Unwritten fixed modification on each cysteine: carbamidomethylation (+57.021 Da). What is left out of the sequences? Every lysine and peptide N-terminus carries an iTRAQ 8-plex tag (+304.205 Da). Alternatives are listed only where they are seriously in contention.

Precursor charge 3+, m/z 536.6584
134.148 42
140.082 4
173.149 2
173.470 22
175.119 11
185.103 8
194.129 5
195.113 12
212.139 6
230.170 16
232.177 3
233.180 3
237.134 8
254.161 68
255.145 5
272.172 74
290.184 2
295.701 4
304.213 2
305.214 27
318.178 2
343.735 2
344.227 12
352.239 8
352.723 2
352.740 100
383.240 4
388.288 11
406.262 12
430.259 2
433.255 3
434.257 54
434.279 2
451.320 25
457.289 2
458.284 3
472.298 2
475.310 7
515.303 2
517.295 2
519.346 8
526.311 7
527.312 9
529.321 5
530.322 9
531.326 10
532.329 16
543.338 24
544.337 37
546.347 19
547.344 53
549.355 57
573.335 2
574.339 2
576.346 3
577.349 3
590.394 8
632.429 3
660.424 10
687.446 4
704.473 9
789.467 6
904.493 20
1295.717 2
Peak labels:
y1 451.320
y2^2 304.213
y3 704.473
y3^2 352.740
b1 434.257
b2 547.344
b3 660.424
b4 789.467
b5 904.493
y2-NH3 590.394
y2-NH3^2 295.701
y3-NH3 687.446
y3-NH3^2 344.227
a1 406.262
a2 519.346
a3 632.429
cleaved tag 305.214
Suggested sequence: ELIEDPRK
Reliability: confident
Close rivals: nothing close
PTMs: only the fixed ones
Molecular formula: C57[13C]14H122N18[15N]2O21
Monoisotopic mass: 1606.9504 Da
Precursor mass error: +1.9 ppm
Intensity explained: 39%
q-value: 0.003
From protein: Dihydrolipoyllysine-residue succinyltransferase component of 2-oxoglutarate dehydrogenase complex, mitochondrial (KGD2, P19262)
Protein positions: 452-459
Protein's organism: Saccharomyces cerevisiae
Neutral mass: 1606.953 Da

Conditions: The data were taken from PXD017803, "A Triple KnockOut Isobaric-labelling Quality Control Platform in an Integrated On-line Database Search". The sample originates from Saccharomyces cerevisiae. The peptides come from proteins digested with trypsin. Peptides were fragmented with HCD.